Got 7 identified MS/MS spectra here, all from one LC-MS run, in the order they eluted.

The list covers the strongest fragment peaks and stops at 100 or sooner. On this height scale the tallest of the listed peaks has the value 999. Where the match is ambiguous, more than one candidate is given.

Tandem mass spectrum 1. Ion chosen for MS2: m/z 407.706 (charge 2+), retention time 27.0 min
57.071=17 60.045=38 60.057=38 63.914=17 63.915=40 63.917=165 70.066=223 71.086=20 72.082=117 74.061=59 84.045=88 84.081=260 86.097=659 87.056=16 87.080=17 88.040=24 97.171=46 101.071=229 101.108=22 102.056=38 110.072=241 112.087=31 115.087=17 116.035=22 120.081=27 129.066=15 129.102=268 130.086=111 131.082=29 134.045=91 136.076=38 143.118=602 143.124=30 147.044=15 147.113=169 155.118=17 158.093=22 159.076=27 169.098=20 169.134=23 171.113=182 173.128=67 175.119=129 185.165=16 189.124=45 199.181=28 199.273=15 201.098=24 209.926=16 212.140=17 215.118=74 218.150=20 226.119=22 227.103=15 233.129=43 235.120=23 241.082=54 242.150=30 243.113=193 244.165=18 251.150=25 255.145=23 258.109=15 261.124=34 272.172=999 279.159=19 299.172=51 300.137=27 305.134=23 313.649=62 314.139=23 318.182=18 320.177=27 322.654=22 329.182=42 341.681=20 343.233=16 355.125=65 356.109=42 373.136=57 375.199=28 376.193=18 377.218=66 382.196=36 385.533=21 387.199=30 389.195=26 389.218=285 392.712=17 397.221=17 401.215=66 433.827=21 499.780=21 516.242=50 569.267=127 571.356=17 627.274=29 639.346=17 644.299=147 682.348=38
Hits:
1. GLQEDPR, probability 0.90
Fragment assignments: imm P = 70.066, imm E-H2O = 84.045, imm L/I = 86.097, imm D = 88.040, imm Q = 101.071, imm E = 102.056, imm R-NH3 = 112.087, a2 = 143.118, y1-NH3 = 158.093, b2 = 171.113, y1 = 175.119, int LQ = 242.150, y2-NH3 = 255.145, int QE = 258.109, y2 = 272.172, b3 = 299.172, y5-H2O^2 = 313.649, y5-NH3^2 = 314.139, y5^2 = 322.654, int QED-H2O = 355.125, int QED = 373.136, y3 = 387.199, y4 = 516.242, y5-NH3 = 627.274, y5 = 644.299

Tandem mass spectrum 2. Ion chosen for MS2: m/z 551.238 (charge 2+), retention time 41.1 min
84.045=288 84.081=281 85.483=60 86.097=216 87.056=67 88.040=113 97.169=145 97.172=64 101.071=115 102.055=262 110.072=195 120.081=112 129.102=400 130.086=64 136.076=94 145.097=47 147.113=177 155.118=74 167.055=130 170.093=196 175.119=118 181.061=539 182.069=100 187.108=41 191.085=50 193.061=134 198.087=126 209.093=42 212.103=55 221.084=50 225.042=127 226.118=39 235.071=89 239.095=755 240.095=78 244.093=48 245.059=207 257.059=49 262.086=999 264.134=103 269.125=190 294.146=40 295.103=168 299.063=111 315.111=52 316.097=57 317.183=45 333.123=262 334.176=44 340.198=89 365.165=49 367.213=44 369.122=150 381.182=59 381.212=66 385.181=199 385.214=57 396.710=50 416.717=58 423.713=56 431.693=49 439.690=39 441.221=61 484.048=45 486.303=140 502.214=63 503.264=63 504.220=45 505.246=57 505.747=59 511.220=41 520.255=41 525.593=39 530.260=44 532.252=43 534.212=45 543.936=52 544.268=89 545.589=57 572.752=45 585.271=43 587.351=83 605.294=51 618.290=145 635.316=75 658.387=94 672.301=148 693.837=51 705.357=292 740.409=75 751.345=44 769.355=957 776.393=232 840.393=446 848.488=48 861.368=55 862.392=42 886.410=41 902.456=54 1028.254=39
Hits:
1. NM[Oxidation]APSGFSM[Oxidation]K, probability 0.99
Fragment assignments: imm K-NH3 = 84.081, a1 = 87.056, imm F = 120.081, y1-H2O = 129.102, y1-NH3 = 130.086, y1 = 147.113, b2-CH4SO = 198.087, b2-NH3 = 245.059, b2 = 262.086, b3-CH4SO = 269.125, y2 = 294.146, b3-H2O = 315.111, b3-NH3 = 316.097, y3-CH4SO = 317.183, b3 = 333.123, y3 = 381.182, y7^2 = 385.181, y4-NH3 = 511.220, y5 = 585.271, y6 = 672.301, y7-CH4SO = 705.357, y7-H2O = 751.345, y7 = 769.355, y8-CH4SO = 776.393, y8 = 840.393

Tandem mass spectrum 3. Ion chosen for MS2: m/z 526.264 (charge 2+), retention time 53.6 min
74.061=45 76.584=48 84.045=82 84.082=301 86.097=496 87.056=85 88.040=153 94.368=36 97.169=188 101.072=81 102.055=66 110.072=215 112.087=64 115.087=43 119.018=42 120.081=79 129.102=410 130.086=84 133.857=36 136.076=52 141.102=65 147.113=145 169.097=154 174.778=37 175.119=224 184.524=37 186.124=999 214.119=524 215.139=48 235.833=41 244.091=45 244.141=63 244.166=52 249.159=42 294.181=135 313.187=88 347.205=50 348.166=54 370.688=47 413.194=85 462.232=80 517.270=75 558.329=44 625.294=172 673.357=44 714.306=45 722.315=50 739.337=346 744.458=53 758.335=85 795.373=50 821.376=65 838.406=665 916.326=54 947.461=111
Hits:
1. NVVNYDTAR, probability 0.99
Fragment assignments: imm T = 74.061, a1 = 87.056, imm D = 88.040, imm R-NH3 = 112.087, imm Y = 136.076, y1 = 175.119, a2 = 186.124, b2 = 214.119, b3 = 313.187, y3 = 347.205, y4 = 462.232, y5 = 625.294, y6-NH3 = 722.315, y6 = 739.337, y7-NH3 = 821.376, y7 = 838.406

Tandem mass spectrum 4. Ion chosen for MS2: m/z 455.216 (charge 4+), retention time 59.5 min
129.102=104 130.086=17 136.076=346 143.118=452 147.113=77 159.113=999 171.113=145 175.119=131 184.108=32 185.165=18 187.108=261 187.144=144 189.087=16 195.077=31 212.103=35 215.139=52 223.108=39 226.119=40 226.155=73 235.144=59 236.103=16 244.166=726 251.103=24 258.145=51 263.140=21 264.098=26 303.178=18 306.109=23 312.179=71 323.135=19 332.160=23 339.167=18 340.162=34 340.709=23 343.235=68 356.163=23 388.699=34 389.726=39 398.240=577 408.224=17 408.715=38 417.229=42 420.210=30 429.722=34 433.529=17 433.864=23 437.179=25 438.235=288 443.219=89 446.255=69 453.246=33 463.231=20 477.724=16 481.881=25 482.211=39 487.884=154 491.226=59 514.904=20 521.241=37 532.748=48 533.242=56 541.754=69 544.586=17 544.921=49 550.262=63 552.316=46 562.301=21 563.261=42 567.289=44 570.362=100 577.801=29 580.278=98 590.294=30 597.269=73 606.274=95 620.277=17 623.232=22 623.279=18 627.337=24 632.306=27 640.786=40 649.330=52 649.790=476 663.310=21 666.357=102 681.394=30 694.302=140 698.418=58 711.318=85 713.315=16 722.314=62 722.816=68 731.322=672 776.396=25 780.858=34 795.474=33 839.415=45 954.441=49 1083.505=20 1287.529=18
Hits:
1. SVAVYSEQDKMHMHR, probability 0.99
Fragment assignments: imm Y = 136.076, int VA-CO = 143.118, a2 = 159.113, int VA = 171.113, y1 = 175.119, b2 = 187.108, int YS-CO = 223.108, int VY-CO = 235.144, int YS = 251.103, b3 = 258.145, int VY = 263.140, y2 = 312.179, y5^2 = 356.163, y6^2 = 420.210, y10^3 = 433.529, y10^3 13C = 433.864, y3 = 443.219, y7^2 = 477.724, y11^3 = 487.884, y8-H2O^2 = 532.748, y8-NH3^2 = 533.242, y8^2 = 541.754, y13^3 = 544.586, y4 = 580.278, y9-H2O^2 = 597.269, y9^2 = 606.274, y10-H2O^2 = 640.786, y10^2 = 649.790, y5 = 711.318, y11-H2O^2 = 722.314, y11-H2O^2 13C = 722.816, y11^2 = 731.322, y12^2 = 780.858, y6 = 839.415, y7 = 954.441
Another precursor seems to contribute: NPQNLVPK (2+, m/z 455.26): y1 = 147.113, b2 = 212.103, y2 = 244.166, b3 = 340.162, y3 = 343.235, b5 = 567.289, y5 = 570.362, b6 = 666.357, y6 = 698.418, y7 = 795.474

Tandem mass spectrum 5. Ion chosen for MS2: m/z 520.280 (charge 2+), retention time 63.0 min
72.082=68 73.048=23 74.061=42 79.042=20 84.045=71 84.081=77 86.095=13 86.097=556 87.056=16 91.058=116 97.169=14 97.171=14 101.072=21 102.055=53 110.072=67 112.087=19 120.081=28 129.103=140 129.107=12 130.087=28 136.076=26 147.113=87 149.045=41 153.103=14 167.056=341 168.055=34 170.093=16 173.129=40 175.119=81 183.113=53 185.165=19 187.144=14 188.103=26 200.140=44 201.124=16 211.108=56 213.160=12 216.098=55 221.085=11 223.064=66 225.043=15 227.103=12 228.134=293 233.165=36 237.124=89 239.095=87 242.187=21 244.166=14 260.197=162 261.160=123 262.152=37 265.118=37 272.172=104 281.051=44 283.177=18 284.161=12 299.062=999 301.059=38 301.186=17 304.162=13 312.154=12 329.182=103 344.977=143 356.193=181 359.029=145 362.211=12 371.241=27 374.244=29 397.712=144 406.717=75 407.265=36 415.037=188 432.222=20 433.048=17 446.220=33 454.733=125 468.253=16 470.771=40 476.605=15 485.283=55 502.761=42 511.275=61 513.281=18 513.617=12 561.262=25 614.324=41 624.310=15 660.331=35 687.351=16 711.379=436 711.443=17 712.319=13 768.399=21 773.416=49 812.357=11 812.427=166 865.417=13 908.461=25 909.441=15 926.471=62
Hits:
1. INTPENVPR, probability 0.99
Fragment assignments: imm V = 72.082, imm T = 74.061, imm E-H2O = 84.045, imm L/I = 86.097, imm N = 87.056, imm E = 102.055, imm R-NH3 = 112.087, y1 = 175.119, a2 = 200.140, b2-NH3 = 211.108, b2 = 228.134, y2 = 272.172, a3 = 301.186, b3-NH3 = 312.154, b3 = 329.182, y6^2 = 356.193, y3 = 371.241, y7-H2O^2 = 397.712, y7^2 = 406.717, y8-H2O^2 = 454.733, y4-NH3 = 468.253, y4 = 485.283, precursor-H2O^2 = 511.275, y5 = 614.324, y6 = 711.379, y7 = 812.427, y8-H2O = 908.461, y8-NH3 = 909.441, y8 = 926.471

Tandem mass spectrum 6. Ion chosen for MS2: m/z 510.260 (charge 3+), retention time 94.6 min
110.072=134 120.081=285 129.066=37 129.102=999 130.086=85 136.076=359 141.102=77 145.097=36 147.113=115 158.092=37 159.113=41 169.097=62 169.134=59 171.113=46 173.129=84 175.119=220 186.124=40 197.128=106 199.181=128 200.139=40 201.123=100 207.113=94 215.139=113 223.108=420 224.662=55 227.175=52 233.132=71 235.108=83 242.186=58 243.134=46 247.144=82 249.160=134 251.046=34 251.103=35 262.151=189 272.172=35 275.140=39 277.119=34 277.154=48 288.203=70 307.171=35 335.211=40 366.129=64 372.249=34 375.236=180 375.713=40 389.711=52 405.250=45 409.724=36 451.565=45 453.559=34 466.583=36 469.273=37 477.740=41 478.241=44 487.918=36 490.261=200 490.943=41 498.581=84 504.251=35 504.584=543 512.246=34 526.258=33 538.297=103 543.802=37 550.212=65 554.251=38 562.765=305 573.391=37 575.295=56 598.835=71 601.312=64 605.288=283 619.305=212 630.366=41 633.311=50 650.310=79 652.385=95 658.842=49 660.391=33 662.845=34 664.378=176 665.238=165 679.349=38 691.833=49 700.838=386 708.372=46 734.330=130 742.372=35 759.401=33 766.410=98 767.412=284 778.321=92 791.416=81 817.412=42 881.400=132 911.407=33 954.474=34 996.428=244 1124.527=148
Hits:
1. KYIKDFEDDLSR, probability 0.99
Fragment assignments: imm F = 120.081, imm Y = 136.076, y1-NH3 = 158.092, y1 = 175.119, y2 = 262.151, b2-NH3 = 275.140, y3 = 375.236, b6-NH3^2 = 389.711, b3 = 405.250, y4 = 490.261, precursor-H2O^3 = 504.251, precursor-NH3^3 = 504.584, y9-NH3^2 = 554.251, y9^2 = 562.765, y5 = 605.288, y10^2 = 619.305, b5-H2O = 630.366, y11-H2O^2 = 691.833, y11^2 = 700.838, y6 = 734.330, y7 = 881.400, y8 = 996.428, y9 = 1124.527

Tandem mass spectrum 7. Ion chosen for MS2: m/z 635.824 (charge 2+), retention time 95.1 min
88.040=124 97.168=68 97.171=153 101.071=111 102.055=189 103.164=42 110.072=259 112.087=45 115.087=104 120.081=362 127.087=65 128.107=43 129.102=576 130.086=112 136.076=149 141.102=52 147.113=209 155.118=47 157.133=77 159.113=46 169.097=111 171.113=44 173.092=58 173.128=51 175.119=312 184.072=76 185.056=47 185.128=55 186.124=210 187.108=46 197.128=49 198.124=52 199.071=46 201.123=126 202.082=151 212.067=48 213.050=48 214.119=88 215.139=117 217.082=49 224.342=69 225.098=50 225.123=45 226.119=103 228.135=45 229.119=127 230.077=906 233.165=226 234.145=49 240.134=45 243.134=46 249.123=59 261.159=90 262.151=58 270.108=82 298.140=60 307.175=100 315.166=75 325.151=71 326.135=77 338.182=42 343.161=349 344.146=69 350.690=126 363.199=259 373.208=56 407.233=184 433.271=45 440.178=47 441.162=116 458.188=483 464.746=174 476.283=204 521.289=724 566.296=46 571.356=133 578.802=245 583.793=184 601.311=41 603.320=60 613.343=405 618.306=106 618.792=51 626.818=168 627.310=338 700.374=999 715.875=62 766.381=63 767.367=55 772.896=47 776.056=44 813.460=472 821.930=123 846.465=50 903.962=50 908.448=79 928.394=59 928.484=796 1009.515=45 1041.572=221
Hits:
1. NDLDISHITSR, probability 0.99
Fragment assignments: imm D = 88.040, imm H = 110.072, imm R-NH3 = 112.087, int IS-CO = 173.128, y1 = 175.119, int IT-H2O = 197.128, int IS = 201.123, a2 = 202.082, b2-H2O = 212.067, b2-NH3 = 213.050, int IT = 215.139, int SH = 225.098, int DL = 229.119, b2 = 230.077, y2 = 262.151, y5^2 = 307.175, a3 = 315.166, b3-H2O = 325.151, b3-NH3 = 326.135, int ISH = 338.182, b3 = 343.161, int DLD = 344.146, y6^2 = 350.690, y3 = 363.199, y7^2 = 407.233, b4-H2O = 440.178, b4-NH3 = 441.162, b4 = 458.188, y8^2 = 464.746, y4 = 476.283, y9^2 = 521.289, y10^2 = 578.802, y5 = 613.343, precursor-H2O^2 = 626.818, precursor-NH3^2 = 627.310, y6 = 700.374, y7 = 813.460, b8 = 908.448, y8 = 928.484, y9 = 1041.572

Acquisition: Derived from Drosophila melanogaster. Recorded for this sample: strain: S2R+; material: cells; genotype: control knockdown (lacZ dsRNA). Cleaved with trypsin. Mass spectrometer Q Exactive Plus, fragmentation HCD.